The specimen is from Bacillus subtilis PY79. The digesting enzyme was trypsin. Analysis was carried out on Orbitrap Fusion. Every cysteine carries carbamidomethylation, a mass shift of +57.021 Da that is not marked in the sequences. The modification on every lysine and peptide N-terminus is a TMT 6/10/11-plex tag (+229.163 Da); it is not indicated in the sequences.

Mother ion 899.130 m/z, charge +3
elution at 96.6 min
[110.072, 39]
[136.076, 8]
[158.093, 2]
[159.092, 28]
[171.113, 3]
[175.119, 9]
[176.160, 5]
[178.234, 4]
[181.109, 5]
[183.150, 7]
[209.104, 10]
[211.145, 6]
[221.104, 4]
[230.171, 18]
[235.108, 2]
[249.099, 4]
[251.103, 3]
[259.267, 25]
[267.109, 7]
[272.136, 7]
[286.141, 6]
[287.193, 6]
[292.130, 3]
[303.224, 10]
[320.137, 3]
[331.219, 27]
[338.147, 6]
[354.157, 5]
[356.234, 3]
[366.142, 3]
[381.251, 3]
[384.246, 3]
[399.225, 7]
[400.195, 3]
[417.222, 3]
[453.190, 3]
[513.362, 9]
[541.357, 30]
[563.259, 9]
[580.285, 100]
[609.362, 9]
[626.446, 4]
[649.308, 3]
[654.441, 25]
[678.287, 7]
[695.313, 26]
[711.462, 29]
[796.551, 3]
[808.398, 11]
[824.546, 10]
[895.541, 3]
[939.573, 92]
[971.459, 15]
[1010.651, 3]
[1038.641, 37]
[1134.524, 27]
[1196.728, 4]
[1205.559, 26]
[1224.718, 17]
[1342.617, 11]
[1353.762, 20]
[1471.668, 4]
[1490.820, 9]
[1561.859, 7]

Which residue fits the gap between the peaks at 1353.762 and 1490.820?
The difference is 137.058, which corresponds to histidine (H), residue mass 137.059.

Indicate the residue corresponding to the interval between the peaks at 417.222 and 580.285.
That is a gap of 163.063, so it matches tyrosine (Y) (residue mass 163.063).

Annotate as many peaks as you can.
110.072 immonium H | 136.076 immonium Y | 158.093 y1-NH3 | 159.092 immonium W | 171.113 internal LG | 175.119 y1 | 181.109 internal HA-CO | 183.150 internal PI-CO | 209.104 internal HA | 211.145 internal PI | 230.171 cleaved tag | 235.108 internal AY | 249.099 internal EH-H2O | 267.109 internal EH | 272.136 y2-NH3 | 286.141 internal GLD | 292.130 internal YQ | 303.224 a1 | 320.137 internal EHA-H2O | 331.219 b1 | 338.147 internal EHA | 381.251 internal PILG | 399.225 internal LGLD | 400.195 y3-NH3 | 417.222 y3 | 453.190 internal WEH | 513.362 a3 | 541.357 b3 | 563.259 y4-NH3 | 580.285 y4 | 609.362 internal PILGLD | 626.446 a4 | 654.441 b4 | 678.287 y5-NH3 | 695.313 y5 | 711.462 b5 | 796.551 a6 | 808.398 y6 | 824.546 b6 | 939.573 b7 | 971.459 y7 | 1010.651 a8 | 1038.641 b8 | 1134.524 y8 | 1196.728 a9 | 1205.559 y9 | 1224.718 b9 | 1342.617 y10 | 1353.762 b10 | 1471.668 y11 | 1490.820 b11 | 1561.859 b12

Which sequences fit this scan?
1. TPILGLDVWEHAYYLN[Deamidated]YQNR 99%

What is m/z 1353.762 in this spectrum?
Ion b10 is the peak at m/z 1353.762: the first 10 residues (TPILGLDVWE), charge 1+.

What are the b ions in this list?
b1, b3, b4, b5, b6, b7, b8, b9, b10, b11 and b12.

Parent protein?
Superoxide dismutase [Mn] (sodA, P54375), residues 158 to 177.

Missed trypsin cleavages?
Zero missed sites.